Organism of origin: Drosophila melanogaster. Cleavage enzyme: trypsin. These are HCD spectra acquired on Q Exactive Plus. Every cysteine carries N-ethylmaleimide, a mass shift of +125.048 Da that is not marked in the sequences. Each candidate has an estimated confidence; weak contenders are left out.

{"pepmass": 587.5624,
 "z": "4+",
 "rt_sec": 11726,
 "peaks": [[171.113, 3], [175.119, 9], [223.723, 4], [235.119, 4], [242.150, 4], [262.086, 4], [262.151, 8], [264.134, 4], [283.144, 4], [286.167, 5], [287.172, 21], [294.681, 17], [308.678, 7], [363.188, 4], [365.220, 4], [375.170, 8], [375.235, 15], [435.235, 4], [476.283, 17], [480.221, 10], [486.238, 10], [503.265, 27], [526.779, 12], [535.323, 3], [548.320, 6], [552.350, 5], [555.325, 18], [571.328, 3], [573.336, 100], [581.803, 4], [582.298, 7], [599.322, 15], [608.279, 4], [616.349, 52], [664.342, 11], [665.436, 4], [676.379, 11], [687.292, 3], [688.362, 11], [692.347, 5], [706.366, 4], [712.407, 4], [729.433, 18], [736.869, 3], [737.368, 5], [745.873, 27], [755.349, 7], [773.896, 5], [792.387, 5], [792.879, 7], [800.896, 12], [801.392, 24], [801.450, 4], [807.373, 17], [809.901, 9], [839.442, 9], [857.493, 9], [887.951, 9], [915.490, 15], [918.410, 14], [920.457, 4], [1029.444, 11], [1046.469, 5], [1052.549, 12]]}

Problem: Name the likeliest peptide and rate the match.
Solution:
#1 KIM[Oxidation]NLLQYFQHNLDPTISR [99%]

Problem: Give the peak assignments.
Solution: 175.119 (y1+), 242.150 (internal-LQ), 262.086 (internal-M[Oxidation]N), 262.151 (y2+), 287.172 (y5++), 308.678 (b5++), 365.220 (b6++), 375.170 (internal-IM[Oxidation]N), 375.235 (y3+), 476.283 (y4+), 480.221 (internal-HNLD), 486.238 (b4-NH3+), 503.265 (b4+), 526.779 (y9++), 552.350 (b5-CH4SO+), 555.325 (y5-H2O+), 573.336 (y5+), 581.803 (y10-H2O++), 582.298 (y10-NH3++), 599.322 (b5-NH3+), 616.349 (b5+), 664.342 (y11++), 665.436 (b6-CH4SO+), 688.362 (y6+), 712.407 (b6-NH3+), 729.433 (b6+), 736.869 (y12-H2O++), 737.368 (y12-H2O++ 13C), 745.873 (y12++), 773.896 (b12++), 800.896 (y13-H2O++), 801.392 (y13-NH3++), 801.450 (y7+), 809.901 (y13++), 857.493 (b7+), 887.951 (b14++), 915.490 (y8+), 1052.549 (y9+)

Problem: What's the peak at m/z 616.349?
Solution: Ion b5+ is the peak at m/z 616.349: the first 5 residues (KIMNL), charge 1+.

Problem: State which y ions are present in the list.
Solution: y1, y2, y3, y4, y5, y6, y7, y8, y9, y11, y12 and y13.